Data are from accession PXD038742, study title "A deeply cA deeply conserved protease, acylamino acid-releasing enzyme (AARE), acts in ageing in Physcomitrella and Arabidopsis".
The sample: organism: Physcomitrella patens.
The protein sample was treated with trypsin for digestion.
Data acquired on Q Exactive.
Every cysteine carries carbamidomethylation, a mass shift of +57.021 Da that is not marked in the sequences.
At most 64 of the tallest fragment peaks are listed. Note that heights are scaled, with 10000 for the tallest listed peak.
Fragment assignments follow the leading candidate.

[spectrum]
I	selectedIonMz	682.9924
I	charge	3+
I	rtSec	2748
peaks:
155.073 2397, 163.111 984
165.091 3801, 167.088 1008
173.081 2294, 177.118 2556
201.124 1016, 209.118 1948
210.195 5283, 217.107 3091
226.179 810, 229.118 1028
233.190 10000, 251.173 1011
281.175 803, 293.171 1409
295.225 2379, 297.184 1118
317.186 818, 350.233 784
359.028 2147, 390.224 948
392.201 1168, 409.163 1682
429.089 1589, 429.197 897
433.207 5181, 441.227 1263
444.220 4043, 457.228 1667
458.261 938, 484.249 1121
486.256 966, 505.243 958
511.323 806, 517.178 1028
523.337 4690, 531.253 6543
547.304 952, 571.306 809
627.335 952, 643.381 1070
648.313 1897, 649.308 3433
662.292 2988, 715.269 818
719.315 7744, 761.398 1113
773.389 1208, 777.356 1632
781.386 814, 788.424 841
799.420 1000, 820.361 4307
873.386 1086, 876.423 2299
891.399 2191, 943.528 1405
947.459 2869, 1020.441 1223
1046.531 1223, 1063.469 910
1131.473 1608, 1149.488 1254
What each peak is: 444.220 [y4] | 531.253 [y5] | 662.292 [y6] | 719.315 [y7] | 820.361 [y8] | 891.399 [y9] | 1020.441 [y10] | 1149.488 [y11] | 486.256 [b5] | 799.420 [b8] | 873.386 [y9-H2O] | 1131.473 [y11-H2O] | 458.261 [a5] | 429.197 [internal EAVE]
Hits:
* LGDSLIEAVEEATGMSGPDR - 99%
Modified residues: none
Formula: C84H139N23O34S
Error: -1.1 ppm
Bond coverage: 10 of 19
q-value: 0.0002
Neutral mass: 2045.955 Da
Order not fixed by the main ion series: L1-L5, I6-A8, G17-R20
Probable co-eluting peptide: IAVEGQSDSIVADIENMVR, charge 3, m/z 682.68; its peaks: 648.313 [y5] | 761.398 [y6] | 876.423 [y7] | 947.459 [y8] | 1046.531 [y9]